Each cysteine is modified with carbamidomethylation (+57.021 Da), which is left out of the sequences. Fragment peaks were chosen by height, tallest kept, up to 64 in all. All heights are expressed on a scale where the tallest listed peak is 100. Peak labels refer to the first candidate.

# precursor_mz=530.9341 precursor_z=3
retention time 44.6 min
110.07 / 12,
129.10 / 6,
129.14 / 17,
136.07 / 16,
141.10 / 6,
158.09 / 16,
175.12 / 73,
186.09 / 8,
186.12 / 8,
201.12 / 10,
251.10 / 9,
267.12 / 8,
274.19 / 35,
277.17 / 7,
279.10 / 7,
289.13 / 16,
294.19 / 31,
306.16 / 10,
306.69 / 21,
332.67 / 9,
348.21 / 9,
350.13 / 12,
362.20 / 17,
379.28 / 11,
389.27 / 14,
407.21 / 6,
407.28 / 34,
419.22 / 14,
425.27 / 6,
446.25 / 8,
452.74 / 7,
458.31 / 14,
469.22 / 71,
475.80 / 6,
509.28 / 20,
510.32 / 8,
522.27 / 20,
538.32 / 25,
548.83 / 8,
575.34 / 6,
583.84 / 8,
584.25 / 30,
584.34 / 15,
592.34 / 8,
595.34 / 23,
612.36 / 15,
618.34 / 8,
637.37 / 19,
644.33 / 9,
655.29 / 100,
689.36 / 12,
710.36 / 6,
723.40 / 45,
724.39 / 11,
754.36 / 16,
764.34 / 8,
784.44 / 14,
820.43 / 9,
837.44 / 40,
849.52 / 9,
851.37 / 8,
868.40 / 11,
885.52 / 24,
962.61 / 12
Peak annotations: 175.12 y1 +R, 306.16 y2 +M, 469.22 y3 +Y, 584.25 y4 +D, 655.29 y5 +A, 754.36 y6 +V, 868.40 y7 +N, 294.19 b2 +K[Dimethyl]H, 407.28 b3 +I, 538.32 b4 +M, 595.34 b5 +G, 723.40 b6 +Q, 362.20 b6 2+, 837.44 b7 +N, 419.22 b7 2+, 158.09 y1-NH3, 289.13 y2-NH3, 851.37 y7-NH3, 277.17 b2-NH3, 389.27 b3-H2O, 129.14 a1, 379.28 a3, 186.09 int. GQ, 251.10 int. DY-CO, 279.10 int. DY, 350.13 int. ADY, 110.07 imm(H), 136.07 imm(Y)
Peptide call: K[Dimethyl]HIMGQNVADYMR - moderate
Observed mass: 1589.780 Da

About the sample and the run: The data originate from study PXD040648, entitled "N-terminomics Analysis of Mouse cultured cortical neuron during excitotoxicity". Sampled organism(s): Mus musculus. Experimental condition: strain: C57BL/6; material: primary cortical neurons (embryonic, 7 days in vitro); medium: neurobasal medium with B27; extract: N-terminal peptide enrichment (TAILS); fraction: fraction 2. The digesting enzyme was trypsin. Mass spectrometer LTQ Orbitrap, fragmentation HCD.